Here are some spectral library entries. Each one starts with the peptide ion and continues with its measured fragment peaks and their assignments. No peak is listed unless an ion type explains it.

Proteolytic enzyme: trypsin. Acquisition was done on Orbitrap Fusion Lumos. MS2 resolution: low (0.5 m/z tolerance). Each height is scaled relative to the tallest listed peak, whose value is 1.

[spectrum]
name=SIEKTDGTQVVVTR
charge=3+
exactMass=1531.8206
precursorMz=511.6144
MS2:
173.1: 0.322 [a2]
201.2: 0.097 [b2]
237.8: 0.063 [y4²⁺]
276.2: 0.096 [y2]
375.3: 0.396 [y3]
407.8: 0.101 [b8-H2O²⁺]
471.9: 0.134 [b9-H2O²⁺]
474.3: 1.000 [y4]
480.9: 0.075 [b9²⁺]
573.4: 0.695 [y5]
602.4: 0.087 [y11²⁺]
667.1: 0.214 [y12²⁺]
684.4: 0.098 [y6-NH3]
701.5: 0.191 [y6]
731.4: 0.144 [b7]
832.5: 0.155 [b8]
859.6: 0.088 [y8]
942.5: 0.160 [b9-H2O]
960.5: 0.347 [b9]
1059.6: 0.107 [b10]
1075.7: 0.119 [y10]
Estimated confidence: very strong

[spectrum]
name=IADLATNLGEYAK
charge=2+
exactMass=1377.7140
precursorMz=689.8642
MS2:
157.2: 0.084 [a2]
185.1: 0.104 [b2]
300.2: 0.448 [b3]
381.2: 0.091 [y3]
385.3: 0.081 [a4]
413.3: 0.078 [b4]
484.3: 0.077 [b5]
510.1: 0.064 [y4]
567.3: 0.225 [y5]
671.4: 0.271 [a7]
680.5: 0.169 [y6]
794.5: 0.255 [y7]
895.5: 0.758 [y8]
948.5: 0.109 [y9-H2O]
966.5: 1.000 [y9]
1079.7: 0.231 [y10]
1176.8: 0.087 [y11-H2O]
1194.7: 0.673 [y11]
1265.7: 0.353 [y12]
Estimated confidence: very strong

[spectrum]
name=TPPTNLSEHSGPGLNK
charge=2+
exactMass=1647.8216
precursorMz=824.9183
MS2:
171.1: 0.134 [a2]
199.0: 0.088 [b2]
261.2: 0.069 [y2]
296.3: 0.043 [b3]
528.4: 0.053 [y5]
585.4: 0.092 [y6]
606.5: 0.046 [b6-H2O]
624.5: 0.037 [b6]
672.4: 0.145 [y7]
726.1: 0.260 [y14²⁺]
765.6: 0.179 [y15-H2O²⁺]
774.6: 0.968 [y15²⁺]
809.5: 0.139 [y8]
816.1: 0.209 [precursor-H2O²⁺]
938.6: 0.041 [y9]
1025.5: 0.276 [y10]
1138.6: 0.158 [y11]
1190.7: 0.050 [a12]
1234.7: 0.036 [y12-H2O]
1252.8: 0.144 [y12]
1353.7: 0.169 [y13]
1388.8: 0.048 [b14]
1432.8: 0.196 [y14-H2O]
1450.8: 1.000 [y14]
Estimated confidence: very strong

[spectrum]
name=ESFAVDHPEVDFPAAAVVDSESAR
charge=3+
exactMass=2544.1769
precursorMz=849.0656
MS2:
549.3: 0.249 [y5]
586.8: 0.114 [y12²⁺]
664.3: 0.370 [y6]
687.6: 0.152 [b12²⁺]
727.0: 0.117 [b13-H2O²⁺]
736.0: 0.121 [b13²⁺]
763.4: 0.867 [y7]
768.4: 0.085 [b7-H2O]
771.7: 0.091 [b14²⁺]
786.4: 0.115 [b7]
807.2: 0.167 [b15²⁺]
823.0: 0.107 [y16-H2O²⁺]
862.5: 0.519 [y8]
933.5: 0.561 [y9]
1004.6: 0.374 [y10]
1075.7: 0.277 [y11]
1111.6: 0.083 [b10]
1172.7: 0.281 [y12]
1208.6: 0.192 [y23²⁺ or b11-H2O]
1226.6: 0.516 [b11]
1355.7: 0.226 [b12-H2O]
1373.7: 1.000 [b12]
Estimated confidence: very strong